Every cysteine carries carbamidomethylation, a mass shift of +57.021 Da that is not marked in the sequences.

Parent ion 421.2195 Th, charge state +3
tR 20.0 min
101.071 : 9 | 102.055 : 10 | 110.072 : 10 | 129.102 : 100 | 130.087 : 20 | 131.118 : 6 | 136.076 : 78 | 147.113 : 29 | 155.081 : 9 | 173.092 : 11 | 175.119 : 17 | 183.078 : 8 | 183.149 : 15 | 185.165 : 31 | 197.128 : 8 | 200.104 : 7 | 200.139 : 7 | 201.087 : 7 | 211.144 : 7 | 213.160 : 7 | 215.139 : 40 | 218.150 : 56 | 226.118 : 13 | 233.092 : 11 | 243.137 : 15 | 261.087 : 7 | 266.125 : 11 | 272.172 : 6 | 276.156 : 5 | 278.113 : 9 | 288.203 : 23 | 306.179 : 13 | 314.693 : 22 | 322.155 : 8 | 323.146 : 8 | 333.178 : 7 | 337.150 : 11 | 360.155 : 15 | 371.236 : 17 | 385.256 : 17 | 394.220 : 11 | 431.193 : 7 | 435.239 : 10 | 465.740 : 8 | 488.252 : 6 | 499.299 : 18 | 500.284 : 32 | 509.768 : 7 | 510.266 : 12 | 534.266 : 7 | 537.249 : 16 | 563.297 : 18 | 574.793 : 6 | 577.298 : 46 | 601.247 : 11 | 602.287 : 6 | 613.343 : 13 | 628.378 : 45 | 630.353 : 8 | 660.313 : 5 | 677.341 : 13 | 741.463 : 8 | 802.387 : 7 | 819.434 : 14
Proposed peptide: IEAQ[+0.9840]NKPFDAK - 0.85; alternatively IEAQN[+0.9840]KPFDAK - 0.10
Localization is not certain.
Molecular formula: C56H88N14O19
Calculated mass: 1260.6350 Da
Order not shown by the fragments: A3-Q4, N5-K6, P7-F8
Ions assigned (best match): 129.10 -> y1-H2O, 218.15 -> y2, 577.30 -> y5, 215.14 -> a2, 147.11 -> y1, 130.09 -> y1-NH3, 360.16 -> internal-PFD, 243.14 -> b2, 819.43 -> y7, 510.27 -> y9 2+, 102.06 -> E immonium, 465.74 -> y8-H2O 2+, 333.18 -> y3, 200.14 -> y2-H2O, 431.19 -> internal-PFDA, 574.79 -> y10 2+, 488.25 -> internal-KPFD

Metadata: Species of origin: Mus musculus. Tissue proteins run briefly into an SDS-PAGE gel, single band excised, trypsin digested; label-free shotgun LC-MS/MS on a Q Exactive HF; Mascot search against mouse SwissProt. Protease: trypsin. These are HCD spectra acquired on Q Exactive HF.